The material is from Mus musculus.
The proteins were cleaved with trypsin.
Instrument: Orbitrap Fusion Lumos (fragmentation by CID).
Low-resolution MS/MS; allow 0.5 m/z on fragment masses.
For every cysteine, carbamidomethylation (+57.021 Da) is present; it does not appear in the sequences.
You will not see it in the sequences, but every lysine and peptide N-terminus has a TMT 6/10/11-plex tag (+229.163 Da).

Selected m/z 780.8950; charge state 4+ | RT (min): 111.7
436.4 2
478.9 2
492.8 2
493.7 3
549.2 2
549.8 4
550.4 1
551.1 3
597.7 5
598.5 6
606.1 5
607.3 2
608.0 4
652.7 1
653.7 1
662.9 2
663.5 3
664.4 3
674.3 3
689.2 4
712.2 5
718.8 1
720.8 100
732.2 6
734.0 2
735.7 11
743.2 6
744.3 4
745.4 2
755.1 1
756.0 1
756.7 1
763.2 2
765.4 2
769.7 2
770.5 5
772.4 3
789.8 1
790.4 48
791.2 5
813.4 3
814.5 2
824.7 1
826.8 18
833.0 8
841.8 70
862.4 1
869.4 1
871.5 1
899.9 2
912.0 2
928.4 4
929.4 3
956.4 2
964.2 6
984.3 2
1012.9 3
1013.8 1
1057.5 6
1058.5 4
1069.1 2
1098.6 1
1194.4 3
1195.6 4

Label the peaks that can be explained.
813.4 y(6), 928.4 y(7) +D, 1057.5 y(8) +E, 1194.4 y(9) +H, 735.7 y(11)^2+ +FQ, 841.8 y(13)^2+ +PD, 720.8 b(10)^2+, 826.8 b(12)^2+ +PD, 899.9 b(13)^2+ +F, 814.5 y(6) M+1, 1058.5 y(8) M+1

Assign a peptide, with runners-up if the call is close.
* REIENLILNDPDFQHEDYNFLTR, 0.99

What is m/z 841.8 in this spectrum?
The peak at m/z 841.8 is y(13)^2+: the last 13 residues (PDFQHEDYNFLTR), charge 2+.

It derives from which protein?
Peroxisomal acyl-coenzyme A oxidase 1 (Acox1, Q9R0H0), residues 34 to 56 (shared; other genes: 1).